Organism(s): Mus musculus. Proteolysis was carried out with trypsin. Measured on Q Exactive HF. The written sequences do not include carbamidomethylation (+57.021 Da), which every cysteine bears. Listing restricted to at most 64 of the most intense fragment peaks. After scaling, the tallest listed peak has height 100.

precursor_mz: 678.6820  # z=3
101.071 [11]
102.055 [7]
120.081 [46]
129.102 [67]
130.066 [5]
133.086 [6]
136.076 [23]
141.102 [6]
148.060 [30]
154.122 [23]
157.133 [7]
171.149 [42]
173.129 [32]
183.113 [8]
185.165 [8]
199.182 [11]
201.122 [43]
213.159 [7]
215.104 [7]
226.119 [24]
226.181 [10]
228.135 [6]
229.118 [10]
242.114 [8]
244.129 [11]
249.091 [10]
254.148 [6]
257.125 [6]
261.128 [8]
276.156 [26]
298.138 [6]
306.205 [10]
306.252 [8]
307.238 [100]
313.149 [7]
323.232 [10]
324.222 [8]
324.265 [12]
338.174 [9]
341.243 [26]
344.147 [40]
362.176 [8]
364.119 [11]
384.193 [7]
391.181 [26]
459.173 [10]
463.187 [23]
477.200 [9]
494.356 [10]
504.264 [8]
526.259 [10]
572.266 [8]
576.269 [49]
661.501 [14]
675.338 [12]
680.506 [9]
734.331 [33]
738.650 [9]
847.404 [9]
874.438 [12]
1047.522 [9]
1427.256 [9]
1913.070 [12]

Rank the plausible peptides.
VDTM[+15.9949]IVQAISLLDDLDKE (firm, 99%)

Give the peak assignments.
148.060 is y1, 276.156 is y2, 391.181 is y3, 504.264 is y4, 734.331 is y6, 847.404 is y7, 1047.522 is y9, 215.104 is b2, 463.187 is b4, 576.269 is b5, 675.338 is b6, 874.438 is b8, 130.066 is y2-NH3++, 298.138 is b3-H2O, 344.147 is int(LDD), 362.176 is int(TM[+15.9949]I), 364.119 is int(DTM[+15.9949]), 459.173 is int(DDLD), 477.200 is int(DTM[+15.9949]I), 101.071 is immonium Q, 102.055 is immonium E

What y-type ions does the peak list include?
y1, y2, y3, y4, y6, y7 and y9.

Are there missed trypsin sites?
It contains 1, located after K17.

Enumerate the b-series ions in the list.
b2, b4, b5, b6 and b8.